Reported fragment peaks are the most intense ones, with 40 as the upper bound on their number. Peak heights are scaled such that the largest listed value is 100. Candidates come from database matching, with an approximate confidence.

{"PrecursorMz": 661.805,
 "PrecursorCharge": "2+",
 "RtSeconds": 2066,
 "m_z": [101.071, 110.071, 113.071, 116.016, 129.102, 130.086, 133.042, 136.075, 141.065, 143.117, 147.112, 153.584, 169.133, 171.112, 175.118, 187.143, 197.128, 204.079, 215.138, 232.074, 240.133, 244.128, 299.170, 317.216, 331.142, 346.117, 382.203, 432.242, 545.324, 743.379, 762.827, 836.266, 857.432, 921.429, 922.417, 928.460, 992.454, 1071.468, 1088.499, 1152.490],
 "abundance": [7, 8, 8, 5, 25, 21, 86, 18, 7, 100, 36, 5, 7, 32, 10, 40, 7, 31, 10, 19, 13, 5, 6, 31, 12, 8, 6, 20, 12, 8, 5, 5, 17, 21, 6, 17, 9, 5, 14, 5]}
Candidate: AVC(cam)ANM(ox)DLDGIK (prob. 0.99)
Mods: carbamidomethylation on C3 and oxidation on M6; Bonds covered: 7 of 11; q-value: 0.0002; Protein: Putative Ferredoxin-NADP(+) reductase (NITMOv2_2087, A0A0K2GCC5); Residues: 194-205; Neutral mass: 1321.595 Da
Peaks accounted for: 129.10 (y1-H2O), 130.09 (y1-NH3), 133.04 (immonium C(cam)), 143.12 (a2), 147.11 (y1), 171.11 (b2), 204.08 (int C(cam)A-CO), 232.07 (int C(cam)A), 317.22 (y3), 331.14 (b3), 346.12 (int C(cam)AN), 432.24 (y4), 545.32 (y5), 857.43 (y8-CH4SO), 921.43 (y8), 992.45 (y9), 1088.50 (y10-CH4SO), 1152.49 (y10)

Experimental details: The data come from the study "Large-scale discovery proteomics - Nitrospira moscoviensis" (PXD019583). The sample is from Nitrospira moscoviensis. Conditions of this sample: run type: fraction series; strain: M-1; genome: NZ_CP011801.1; material: cells; medium: NOB mineral salts medium with nitrite; setting: membrane bioreactor, steady state; extract: soluble protein fraction, high pH reversed-phase fractionated; fraction: high pH fraction 3. The digesting enzyme was trypsin. The instrument used was Q Exactive.